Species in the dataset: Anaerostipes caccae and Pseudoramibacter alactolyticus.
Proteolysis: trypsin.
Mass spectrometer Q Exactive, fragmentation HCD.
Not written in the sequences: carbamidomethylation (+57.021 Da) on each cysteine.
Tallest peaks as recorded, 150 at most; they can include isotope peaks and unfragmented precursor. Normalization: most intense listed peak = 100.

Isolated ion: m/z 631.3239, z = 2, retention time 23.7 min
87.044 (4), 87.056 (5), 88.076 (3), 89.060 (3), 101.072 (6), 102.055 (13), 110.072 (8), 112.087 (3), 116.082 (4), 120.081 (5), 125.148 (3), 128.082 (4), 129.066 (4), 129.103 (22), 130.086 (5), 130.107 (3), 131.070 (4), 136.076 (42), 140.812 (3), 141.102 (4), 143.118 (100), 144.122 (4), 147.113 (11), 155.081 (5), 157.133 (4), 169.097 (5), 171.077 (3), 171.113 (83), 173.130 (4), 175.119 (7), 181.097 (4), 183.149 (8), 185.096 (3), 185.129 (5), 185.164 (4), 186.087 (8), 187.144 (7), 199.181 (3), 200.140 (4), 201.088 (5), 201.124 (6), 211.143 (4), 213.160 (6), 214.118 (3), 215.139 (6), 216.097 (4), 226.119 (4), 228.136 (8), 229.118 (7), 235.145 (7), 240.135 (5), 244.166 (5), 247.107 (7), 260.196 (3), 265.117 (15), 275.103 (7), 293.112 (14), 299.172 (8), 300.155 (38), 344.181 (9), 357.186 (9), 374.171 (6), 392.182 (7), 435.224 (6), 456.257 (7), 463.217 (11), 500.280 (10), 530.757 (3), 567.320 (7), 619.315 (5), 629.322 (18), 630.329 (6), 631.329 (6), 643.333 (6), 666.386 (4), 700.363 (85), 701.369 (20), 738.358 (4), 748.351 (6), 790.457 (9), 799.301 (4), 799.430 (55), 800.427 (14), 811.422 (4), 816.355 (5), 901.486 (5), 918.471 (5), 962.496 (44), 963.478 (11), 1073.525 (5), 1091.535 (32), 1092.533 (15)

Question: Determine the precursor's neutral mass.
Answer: It comes to 1260.633 Da, via (m/z − 1.00728) × 2.

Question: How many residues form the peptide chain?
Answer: A total of 11 residues.

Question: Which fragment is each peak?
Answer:
- 344.181: y3 +PID
- 500.280: y4 +R
- 629.322: y5 +E
- 700.363: y6 +A
- 799.430: y7 +V
- 962.496: y8 +Y
- 1091.535: y9 +E
- 171.113: b2 +AV
- 300.155: b3 +E
- 463.217: b4 +Y
- 918.471: b8
- 229.118: y2-H2O
- 1073.525: y9-H2O
- 143.118: a2
- 435.224: a4
- 183.149: internal PI-CO
- 201.088: internal AE
- 211.143: internal PI
- 265.117: internal EY-CO
- 275.103: internal EY-H2O
- 293.112: internal EY
- 357.186: internal AER
- 374.171: internal VEY-H2O
- 392.182: internal VEY
- 456.257: internal VAER
- 102.055: immonium E
- 112.087: immonium R-NH3
- 136.076: immonium Y
- 144.122: a2 M+1
- 630.329: y5 M+1
- 701.369: y6 M+1
- 800.427: y7 M+1
- 1092.533: y9 M+1

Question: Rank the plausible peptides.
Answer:
  AVEYVAERPID (0.99)

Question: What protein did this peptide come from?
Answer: BMC domain protein (HMP0721_1632, E6MI99, Pseudoramibacter alactolyticus), residues 206 to 216.